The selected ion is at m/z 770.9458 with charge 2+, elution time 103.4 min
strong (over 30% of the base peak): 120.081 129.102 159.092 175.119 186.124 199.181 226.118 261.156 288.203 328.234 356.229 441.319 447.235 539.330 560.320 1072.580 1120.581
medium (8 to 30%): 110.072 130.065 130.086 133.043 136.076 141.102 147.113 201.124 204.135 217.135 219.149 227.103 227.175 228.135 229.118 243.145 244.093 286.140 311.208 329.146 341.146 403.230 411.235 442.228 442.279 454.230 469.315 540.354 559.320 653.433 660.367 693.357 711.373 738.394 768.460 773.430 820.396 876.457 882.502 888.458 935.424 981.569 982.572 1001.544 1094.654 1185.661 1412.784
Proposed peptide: KGGIIAIDNVLWGGK
How sure: 99%
Mass error: -0.2 ppm
From protein: Catechol-O-methyltransferase domain-containing protein 1 (COMTD1, E6ZHH2)
Protein positions: 198-212
Residues whose order the peaks leave open: none
Annotated peaks: 129.10 [y1-H2O]; 130.09 [y1-NH3]; 147.11 [y1]; 159.09 [imm W]; 186.12 [b2]; 199.18 [internal-II-CO]; 201.12 [internal-ID-CO]; 204.14 [y2]; 226.12 [b3-NH3]; 227.18 [internal-II]; 228.14 [internal-GGI]; 229.12 [internal-ID]; 243.15 [b3]; 261.16 [y3]; 328.23 [a4]; 329.15 [internal-DNV]; 356.23 [b4]; 441.32 [a5]; 442.23 [internal-IDNV]; 447.24 [y4]; 469.32 [b5]; 540.35 [b6]; 560.32 [y5]; 653.43 [b7]; 768.46 [b8]; 773.43 [y7]; 882.50 [b9]; 888.46 [y8]; 981.57 [b10]; 982.57 [b10 isotope]; 1001.54 [y9]; 1072.58 [y10]; 1094.65 [b11]; 1185.66 [y11]; 1412.78 [y14]

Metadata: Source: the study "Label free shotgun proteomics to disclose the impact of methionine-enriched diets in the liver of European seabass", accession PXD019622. The biological source of the sample is Dicentrarchus labrax. Recorded for this sample: material: liver; time: 85 days of feeding. Proteolysis was carried out with trypsin. The experiment used Q Exactive as its mass spectrometer.